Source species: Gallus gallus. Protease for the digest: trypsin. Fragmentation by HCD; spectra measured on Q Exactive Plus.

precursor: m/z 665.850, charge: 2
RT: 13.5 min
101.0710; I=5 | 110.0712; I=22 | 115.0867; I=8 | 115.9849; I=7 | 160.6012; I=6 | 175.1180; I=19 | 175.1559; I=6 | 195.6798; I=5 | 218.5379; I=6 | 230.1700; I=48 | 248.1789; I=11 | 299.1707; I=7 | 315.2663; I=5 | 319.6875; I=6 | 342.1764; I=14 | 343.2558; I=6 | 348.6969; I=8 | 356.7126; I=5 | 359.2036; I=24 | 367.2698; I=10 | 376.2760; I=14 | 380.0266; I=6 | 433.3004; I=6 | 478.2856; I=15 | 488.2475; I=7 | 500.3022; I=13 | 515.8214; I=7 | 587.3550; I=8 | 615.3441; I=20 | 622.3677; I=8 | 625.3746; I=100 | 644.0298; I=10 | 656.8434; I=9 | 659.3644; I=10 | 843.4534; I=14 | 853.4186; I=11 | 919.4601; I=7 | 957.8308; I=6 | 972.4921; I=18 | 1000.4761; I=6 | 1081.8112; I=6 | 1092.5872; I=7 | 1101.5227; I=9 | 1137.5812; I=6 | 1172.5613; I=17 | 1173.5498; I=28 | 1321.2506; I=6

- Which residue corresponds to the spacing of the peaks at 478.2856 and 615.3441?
  Peak-to-peak difference 137.0585; matches histidine (H), residue mass 137.0589.

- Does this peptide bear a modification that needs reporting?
  Yes. Modification entry: a TMT 6/10/11-plex tag on the N-terminus.

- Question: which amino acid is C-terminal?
  R = arginine.

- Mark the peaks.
  y1 +R = 175.1180, y3 +PS = 359.2036, y4 +E = 488.2475, y7 +HVE = 853.4186, y8 +F = 1000.4761, b2 +[TMT6plex]-TF = 478.2856, b3 +H = 615.3441, b5 +VE = 843.4534, b6 +E = 972.4921, y3-NH3 = 342.1764, a3 = 587.3550, p-H2O²⁺ = 656.8434, immonium H = 110.0712, intact tag = 230.1700

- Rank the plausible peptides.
  [TMT6plex]-TFHVEEPSR
Match confidence: confident

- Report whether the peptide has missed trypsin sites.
  No.

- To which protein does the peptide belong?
  Phosphatidylinositol glycan anchor biosynthesis class T (PIGT, F1P2G6), residues 543 to 551.